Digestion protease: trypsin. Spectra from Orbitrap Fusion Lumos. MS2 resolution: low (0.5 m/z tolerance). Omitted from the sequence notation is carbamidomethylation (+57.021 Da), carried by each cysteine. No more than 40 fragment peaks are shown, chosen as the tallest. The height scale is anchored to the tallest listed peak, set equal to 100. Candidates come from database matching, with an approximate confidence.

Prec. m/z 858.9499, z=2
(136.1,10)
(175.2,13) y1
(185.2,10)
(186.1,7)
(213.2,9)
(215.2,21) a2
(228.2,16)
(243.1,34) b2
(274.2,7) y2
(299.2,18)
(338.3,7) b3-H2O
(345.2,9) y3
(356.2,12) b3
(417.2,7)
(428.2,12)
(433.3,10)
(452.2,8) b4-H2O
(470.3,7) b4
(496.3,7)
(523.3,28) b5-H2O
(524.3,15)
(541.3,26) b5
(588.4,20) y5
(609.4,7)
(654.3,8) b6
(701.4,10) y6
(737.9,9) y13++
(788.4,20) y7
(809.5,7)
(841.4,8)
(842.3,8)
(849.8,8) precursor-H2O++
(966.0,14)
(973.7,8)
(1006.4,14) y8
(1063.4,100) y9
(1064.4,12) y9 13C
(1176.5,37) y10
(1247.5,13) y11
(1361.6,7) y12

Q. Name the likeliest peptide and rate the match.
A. ELLNALGW[+31.9898]SINEAVR (fairly high, 90%)

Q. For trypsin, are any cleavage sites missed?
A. Missed sites: 0.